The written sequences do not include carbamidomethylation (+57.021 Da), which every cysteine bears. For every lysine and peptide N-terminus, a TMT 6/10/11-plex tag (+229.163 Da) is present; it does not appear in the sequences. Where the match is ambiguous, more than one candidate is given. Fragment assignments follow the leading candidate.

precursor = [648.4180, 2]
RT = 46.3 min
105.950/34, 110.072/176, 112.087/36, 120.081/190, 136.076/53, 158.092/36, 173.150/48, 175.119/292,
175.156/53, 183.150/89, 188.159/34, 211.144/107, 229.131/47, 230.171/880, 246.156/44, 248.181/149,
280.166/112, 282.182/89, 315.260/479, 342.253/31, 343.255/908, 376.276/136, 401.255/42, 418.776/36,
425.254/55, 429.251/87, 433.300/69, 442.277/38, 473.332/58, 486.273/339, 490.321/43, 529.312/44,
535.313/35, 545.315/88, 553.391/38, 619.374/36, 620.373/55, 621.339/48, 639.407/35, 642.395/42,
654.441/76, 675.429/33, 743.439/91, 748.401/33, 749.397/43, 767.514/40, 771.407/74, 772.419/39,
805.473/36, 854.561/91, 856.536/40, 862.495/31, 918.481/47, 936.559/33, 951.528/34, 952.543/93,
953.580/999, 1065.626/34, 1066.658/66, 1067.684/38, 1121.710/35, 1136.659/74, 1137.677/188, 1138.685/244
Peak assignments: {"175.119": "y1", "246.156": "y2", "442.277": "y4", "529.312": "y5", "642.395": "y6", "743.439": "y7", "856.536": "y8", "953.580": "y9", "343.255": "b1", "553.391": "b3", "654.441": "b4", "854.561": "b6", "1121.710": "b9", "158.092": "y1-17", "229.131": "y2-17", "425.254": "y4-17", "936.559": "y9-17", "315.260": "a1", "639.407": "p-18^2", "183.150": "int PL-28", "211.144": "int PL", "112.087": "imm(R-17)", "230.171": "whole tag"}
Peptide call: LPLTISPVAR (0.99)
Modified residues: only the fixed ones; Mass error: +3.0 ppm; Species: Rattus norvegicus; Measured neutral mass: 1294.821 Da; Residues the ladder does not order: P7-V8

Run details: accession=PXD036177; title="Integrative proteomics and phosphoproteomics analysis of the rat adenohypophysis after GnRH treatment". Taxonomy: Rattus norvegicus. Sample details: material: adenohypophysis; multiplexed conditions: negative control and GnRH (gonadorelin) treated. Proteolytic enzyme: trypsin. Setup: Q Exactive HF, HCD.